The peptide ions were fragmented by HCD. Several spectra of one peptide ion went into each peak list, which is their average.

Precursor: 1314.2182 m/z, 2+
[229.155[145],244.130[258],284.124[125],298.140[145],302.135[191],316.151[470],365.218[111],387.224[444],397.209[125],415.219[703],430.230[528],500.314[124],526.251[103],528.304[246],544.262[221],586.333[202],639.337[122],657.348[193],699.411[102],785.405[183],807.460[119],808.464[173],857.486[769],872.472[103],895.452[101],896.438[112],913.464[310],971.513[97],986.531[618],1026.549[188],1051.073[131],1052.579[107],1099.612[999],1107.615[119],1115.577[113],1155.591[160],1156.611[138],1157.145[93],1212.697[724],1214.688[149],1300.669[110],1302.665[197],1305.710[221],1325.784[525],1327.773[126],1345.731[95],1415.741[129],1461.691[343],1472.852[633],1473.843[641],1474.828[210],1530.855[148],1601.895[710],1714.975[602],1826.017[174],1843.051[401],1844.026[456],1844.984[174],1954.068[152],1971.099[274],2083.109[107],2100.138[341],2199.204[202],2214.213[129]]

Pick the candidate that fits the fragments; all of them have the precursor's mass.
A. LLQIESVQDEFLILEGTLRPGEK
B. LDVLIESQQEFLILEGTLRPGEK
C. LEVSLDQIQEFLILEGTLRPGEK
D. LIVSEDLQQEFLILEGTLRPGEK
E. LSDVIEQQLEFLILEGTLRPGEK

Option E: LSDVIEQQLEFLILEGTLRPGEK. Matched b and y ions per candidate: 15 for A, 14 for B, 19 for C, 16 for D and 24 for E.

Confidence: firm, 99%
Marked peaks:
| m/z | ion |
|---|---|
| 430.230 | y4+ |
| 586.333 | y5+ |
| 699.411 | y6+ |
| 857.486 | y8+ |
| 986.531 | y9+ |
| 1099.612 | y10+ |
| 1212.697 | y11+ |
| 1325.784 | y12+ |
| 1472.852 | y13+ |
| 1601.895 | y14+ |
| 1714.975 | y15+ |
| 1843.051 | y16+ |
| 1971.099 | y17+ |
| 2100.138 | y18+ |
| 316.151 | b3+ |
| 415.219 | b4+ |
| 528.304 | b5+ |
| 657.348 | b6+ |
| 785.405 | b7+ |
| 913.464 | b8+ |
| 1026.549 | b9+ |
| 1155.591 | b10+ |
| 1302.665 | b11+ |
| 1415.741 | b12+ |
| 1826.017 | y16-NH3+ |
| 1954.068 | y17-NH3+ |
| 2083.109 | y18-NH3+ |
| 298.140 | b3-H2O+ |
| 397.209 | b4-H2O+ |
| 639.337 | b6-H2O+ |
| 895.452 | b8-H2O+ |
| 896.438 | b8-NH3+ |
| 387.224 | a4+ |
| 500.314 | a5+ |
| 1305.710 | precursor-NH3++ |
| 284.124 | int(PGE) |
| 302.135 | int(SDV) |
| 1156.611 | b10+ 13C |
| 1473.843 | y13+ 13C |
| 1474.828 | y13+ 13C2 |
| 1844.026 | y16+ 13C |